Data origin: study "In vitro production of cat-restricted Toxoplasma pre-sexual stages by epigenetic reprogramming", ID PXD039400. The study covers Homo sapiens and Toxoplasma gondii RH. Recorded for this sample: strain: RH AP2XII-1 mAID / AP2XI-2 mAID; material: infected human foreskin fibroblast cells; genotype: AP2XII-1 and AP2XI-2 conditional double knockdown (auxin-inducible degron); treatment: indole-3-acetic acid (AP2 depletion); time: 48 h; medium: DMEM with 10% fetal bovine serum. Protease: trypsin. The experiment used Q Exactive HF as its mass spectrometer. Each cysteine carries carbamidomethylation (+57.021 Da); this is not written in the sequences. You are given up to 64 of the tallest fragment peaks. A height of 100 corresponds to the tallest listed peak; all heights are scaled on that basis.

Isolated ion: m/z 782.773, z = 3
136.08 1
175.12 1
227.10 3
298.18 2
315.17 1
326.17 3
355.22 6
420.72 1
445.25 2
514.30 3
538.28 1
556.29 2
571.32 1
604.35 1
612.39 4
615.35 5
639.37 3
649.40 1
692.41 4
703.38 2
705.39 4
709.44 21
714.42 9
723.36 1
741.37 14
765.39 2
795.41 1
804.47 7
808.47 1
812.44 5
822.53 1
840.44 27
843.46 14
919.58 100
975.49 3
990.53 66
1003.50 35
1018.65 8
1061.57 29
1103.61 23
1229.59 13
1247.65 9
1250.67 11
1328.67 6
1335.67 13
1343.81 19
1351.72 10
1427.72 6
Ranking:
1. HAFSLGQVYPEVVPLPPVLQR - 0.99
Chemical formula: C111H172N28O28
Calculated mass: 2345.2896 Da
Share of listed intensity explained: 56%
Backbone bonds with an ion: 11 of 20
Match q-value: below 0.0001
Protein match: Uncharacterized protein (BN1205_075480, V4ZEE5)
Residues: 116-136
Organism: Toxoplasma gondii
Observed mass: 2345.297 Da
Peak labels: y1 175.12; y5 612.39; y6 709.44; y6^2 355.22; y7 822.53; y8 919.58; y9 1018.65; y12 1343.81; b5 556.29; b7 741.37; b8 840.44; b8^2 420.72; b9 1003.50; b11 1229.59; b12 1328.67; b13 1427.72; y6-17 692.41; b5-18 538.28; b7-18 723.36; a8 812.44; internal PE 227.10; internal PEV 326.17; imm Y 136.08
Likely also present: TLTFLFEVTPIER, 2+, precursor 783.44. Ions: y4 514.30; y5 615.35; y6 714.42; y7 843.46; y8 990.53; y9 1103.61